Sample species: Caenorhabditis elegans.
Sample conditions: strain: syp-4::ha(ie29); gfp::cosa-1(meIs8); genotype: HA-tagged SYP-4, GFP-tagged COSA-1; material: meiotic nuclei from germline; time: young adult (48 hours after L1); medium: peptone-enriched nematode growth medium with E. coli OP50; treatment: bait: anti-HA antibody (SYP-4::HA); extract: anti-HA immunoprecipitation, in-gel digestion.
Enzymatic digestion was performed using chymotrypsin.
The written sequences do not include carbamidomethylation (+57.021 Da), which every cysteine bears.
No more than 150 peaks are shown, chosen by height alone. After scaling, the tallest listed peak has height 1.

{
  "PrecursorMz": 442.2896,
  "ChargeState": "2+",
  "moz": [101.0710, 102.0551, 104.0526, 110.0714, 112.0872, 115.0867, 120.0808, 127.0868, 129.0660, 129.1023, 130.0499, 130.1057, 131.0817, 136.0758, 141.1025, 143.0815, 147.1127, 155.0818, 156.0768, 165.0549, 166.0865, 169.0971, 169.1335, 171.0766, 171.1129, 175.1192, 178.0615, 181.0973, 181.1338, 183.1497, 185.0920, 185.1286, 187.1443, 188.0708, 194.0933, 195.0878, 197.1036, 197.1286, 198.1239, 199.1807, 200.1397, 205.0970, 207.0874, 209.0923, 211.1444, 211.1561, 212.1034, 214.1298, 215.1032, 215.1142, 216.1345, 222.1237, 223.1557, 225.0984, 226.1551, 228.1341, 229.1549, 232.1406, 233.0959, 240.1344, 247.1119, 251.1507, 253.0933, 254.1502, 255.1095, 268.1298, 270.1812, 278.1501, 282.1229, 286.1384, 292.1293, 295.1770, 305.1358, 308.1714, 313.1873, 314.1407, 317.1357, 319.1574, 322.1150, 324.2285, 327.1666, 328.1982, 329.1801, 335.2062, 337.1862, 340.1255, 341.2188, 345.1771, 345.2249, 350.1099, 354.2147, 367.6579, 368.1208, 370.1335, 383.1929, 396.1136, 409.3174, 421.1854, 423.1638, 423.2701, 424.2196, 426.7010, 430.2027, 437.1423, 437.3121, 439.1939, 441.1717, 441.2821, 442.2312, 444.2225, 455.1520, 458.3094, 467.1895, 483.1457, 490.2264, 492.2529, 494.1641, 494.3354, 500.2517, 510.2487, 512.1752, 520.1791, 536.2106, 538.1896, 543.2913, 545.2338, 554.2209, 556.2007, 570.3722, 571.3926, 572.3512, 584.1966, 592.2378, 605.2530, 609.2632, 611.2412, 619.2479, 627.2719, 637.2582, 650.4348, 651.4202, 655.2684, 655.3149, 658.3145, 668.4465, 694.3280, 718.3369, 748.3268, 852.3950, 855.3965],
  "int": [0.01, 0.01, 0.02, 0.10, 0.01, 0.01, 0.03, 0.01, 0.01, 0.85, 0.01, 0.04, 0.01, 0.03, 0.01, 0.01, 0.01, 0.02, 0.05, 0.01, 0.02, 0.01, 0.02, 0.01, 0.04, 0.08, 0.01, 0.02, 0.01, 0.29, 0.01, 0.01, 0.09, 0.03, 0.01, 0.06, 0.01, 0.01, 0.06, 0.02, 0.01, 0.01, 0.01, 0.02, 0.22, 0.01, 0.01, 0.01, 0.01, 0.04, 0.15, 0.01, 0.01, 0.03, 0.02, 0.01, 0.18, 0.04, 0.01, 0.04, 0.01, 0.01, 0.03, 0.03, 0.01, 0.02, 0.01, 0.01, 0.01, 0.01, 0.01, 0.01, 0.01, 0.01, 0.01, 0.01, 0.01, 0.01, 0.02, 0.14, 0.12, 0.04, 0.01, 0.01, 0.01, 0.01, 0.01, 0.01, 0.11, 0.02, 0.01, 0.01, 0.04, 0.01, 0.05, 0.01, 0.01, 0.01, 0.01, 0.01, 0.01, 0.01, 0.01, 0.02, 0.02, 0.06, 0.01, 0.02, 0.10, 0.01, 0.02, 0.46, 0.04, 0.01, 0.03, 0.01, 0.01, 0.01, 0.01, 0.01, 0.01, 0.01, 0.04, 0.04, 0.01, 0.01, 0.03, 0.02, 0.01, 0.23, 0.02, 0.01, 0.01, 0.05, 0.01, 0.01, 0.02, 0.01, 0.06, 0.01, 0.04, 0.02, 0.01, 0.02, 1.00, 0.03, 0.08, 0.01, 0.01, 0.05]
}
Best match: SKPIIIGR
Confidence: 0.99
Alternatives: n/a
Mods: none | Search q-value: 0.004 | From protein: Isocitrate dehydrogenase [NADP] (idh-1, H9G2T4) | Protein positions: 149-156 | Neutral mass: 882.565 Da
Ions assigned: 112.09 = imm(R-NH3), 175.12 = y1, 198.12 = b2-H2O, 214.13 = y2-H2O, 215.11 = y2-NH3, 216.13 = b2, 232.14 = y2, 270.18 = b5²⁺, 295.18 = b3-H2O, 313.19 = b3, 324.23 = int. PII, 328.20 = y3-NH3, 345.22 = y3, 437.31 = int. PIII, 458.31 = y4, 494.34 = int. PIIIG, 571.39 = y5, 651.42 = y6-NH3, 668.45 = y6